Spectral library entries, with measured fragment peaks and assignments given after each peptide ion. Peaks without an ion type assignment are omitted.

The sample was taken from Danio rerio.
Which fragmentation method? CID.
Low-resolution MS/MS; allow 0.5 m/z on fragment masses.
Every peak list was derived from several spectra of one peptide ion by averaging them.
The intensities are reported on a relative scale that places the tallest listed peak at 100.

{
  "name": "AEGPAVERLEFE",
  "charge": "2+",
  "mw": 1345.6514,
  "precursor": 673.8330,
  "mass_to_charge": [295.0,507.2,525.2,545.4,573.8,600.2,654.4,664.8,693.4,822.4,823.4,921.4,923.4,1052.6,1053.6],
  "y": [76,15,22,17,56,47,16,44,24,83,31,15,26,100,66],
  "label": ["y2","b6-H2O","b6","y9++","y10++","b11++","b7","precursor-H2O++","y5","y6","y6 M+1","y7","b9","b10","b10 M+1"]
}
Confidence in the match: secure, 99%

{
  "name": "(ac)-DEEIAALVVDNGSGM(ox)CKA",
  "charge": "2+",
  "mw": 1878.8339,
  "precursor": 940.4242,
  "mass_to_charge": [321.2,525.4,600.4,669.4,671.4,766.4,783.4,784.6,785.4,881.4,883.6,898.4,899.4,980.4,982.6,983.6,997.4,1079.6,1096.6,1211.6,1268.8,1269.8,1355.8,1542.8,1559.8],
  "y": [43,46,24,31,46,20,31,56,28,19,100,48,22,21,92,60,50,16,25,24,38,24,25,15,42],
  "label": ["y3","y5","b5","y7","b6","y8-NH3 or b7-H2O","y8","b7","b7 M+1","y9-NH3","b8","y9","y9 M+1","y10-NH3","b9","b9 M+1","y10","b10-H2O or y11-NH3","y11","b11","b12","b12 M+1","b13","b15-NH3","b15"]
}
Confidence in the match: secure, 99%